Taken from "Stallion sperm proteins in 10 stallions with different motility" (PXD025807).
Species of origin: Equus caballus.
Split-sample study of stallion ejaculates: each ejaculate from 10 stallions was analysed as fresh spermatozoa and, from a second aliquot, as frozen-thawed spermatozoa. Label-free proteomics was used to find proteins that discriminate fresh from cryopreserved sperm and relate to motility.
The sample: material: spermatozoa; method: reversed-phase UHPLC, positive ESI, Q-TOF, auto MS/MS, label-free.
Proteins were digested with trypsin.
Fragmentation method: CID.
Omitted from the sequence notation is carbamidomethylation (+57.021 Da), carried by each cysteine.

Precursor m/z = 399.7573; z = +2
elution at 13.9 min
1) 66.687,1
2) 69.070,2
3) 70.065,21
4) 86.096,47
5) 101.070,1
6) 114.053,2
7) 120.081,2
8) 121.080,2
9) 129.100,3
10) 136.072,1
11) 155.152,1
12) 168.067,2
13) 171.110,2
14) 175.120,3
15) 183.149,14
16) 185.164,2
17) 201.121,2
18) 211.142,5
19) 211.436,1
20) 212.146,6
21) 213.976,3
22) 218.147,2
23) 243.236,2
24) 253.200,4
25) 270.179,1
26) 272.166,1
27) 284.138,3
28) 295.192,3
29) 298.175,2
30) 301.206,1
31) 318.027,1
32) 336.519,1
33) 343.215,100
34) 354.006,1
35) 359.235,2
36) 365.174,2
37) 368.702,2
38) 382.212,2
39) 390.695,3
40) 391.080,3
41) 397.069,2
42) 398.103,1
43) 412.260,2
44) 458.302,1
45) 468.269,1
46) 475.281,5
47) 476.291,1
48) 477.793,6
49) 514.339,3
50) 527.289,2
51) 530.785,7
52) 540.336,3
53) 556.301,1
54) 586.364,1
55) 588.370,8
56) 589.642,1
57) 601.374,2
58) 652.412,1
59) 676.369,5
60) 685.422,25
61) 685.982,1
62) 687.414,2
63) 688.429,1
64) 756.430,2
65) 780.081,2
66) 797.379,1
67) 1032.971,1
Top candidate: IPLGTVAK
How sure: 0.85
Mods: none | Formula: C37H67N9O10 | Precursor error: -1.3 ppm | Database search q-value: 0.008 | Precursor neutral mass: 797.500 Da
Assigned peaks:
- 70.07: imm P
- 86.10: imm L/I
- 129.10: y1-18
- 183.15: a2
- 201.12: y2-17
- 211.14: b2
- 218.15: y2
- 343.22: y7^2
- 475.28: y5
- 588.37: y6
- 652.41: b7
- 685.42: y7